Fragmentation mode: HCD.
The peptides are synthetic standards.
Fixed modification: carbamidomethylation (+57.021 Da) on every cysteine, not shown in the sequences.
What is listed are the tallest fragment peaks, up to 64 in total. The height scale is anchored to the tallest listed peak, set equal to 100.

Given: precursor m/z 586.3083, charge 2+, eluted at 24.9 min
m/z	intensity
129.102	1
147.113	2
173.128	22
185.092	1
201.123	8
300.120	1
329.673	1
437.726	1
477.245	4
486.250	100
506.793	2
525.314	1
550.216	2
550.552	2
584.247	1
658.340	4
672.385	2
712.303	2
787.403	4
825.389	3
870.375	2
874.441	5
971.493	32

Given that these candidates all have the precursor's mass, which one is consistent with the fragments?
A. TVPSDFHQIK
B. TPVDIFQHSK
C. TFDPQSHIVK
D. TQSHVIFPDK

A, TVPSDFHQIK. The b and y ion matches total 9 for A, 3 for B, 1 for C and 1 for D.

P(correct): 99%
Fragment matches: {"y1-H2O": 129.10, "y1": 147.11, "a2": 173.13, "PS internal": 185.09, "b2": 201.12, "PSD internal": 300.12, "y7++": 437.73, "y8-H2O++": 477.25, "y8++": 486.25, "y4": 525.31, "PSDFH internal": 584.25, "y5": 672.39, "PSDFHQ internal": 712.30, "y6": 787.40, "y7": 874.44, "y8": 971.49}